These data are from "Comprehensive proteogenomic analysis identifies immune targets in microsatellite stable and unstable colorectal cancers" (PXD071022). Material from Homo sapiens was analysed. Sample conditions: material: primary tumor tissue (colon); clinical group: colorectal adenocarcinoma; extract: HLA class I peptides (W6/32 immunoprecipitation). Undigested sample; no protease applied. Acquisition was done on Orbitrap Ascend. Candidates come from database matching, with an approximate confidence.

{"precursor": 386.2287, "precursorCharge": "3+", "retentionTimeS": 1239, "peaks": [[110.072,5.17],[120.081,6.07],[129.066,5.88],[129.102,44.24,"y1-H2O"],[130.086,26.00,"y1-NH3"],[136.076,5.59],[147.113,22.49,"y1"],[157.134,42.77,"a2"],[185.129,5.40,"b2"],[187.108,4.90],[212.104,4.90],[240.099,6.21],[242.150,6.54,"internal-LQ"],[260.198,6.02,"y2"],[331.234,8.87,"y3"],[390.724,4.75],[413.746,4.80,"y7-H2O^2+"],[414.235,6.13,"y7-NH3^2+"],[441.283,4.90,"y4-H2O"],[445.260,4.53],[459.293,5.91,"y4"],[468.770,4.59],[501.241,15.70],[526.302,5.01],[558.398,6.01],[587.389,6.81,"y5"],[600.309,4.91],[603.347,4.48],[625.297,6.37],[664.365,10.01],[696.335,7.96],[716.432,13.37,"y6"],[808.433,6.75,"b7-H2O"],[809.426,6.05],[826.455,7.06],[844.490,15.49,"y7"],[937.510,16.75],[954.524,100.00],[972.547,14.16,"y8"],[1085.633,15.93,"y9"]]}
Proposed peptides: {"ALQQEKQALK": 0.99}
PTMs: none
Molecular formula: C50H89N15O16
Share of listed intensity explained: 51%
Cleavages seen: 9 of 9
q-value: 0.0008
Protein: Ribosome quality control complex subunit NEMF (NEMF, O60524)
Position in protein: 312-321
Neutral mass: 1155.664 Da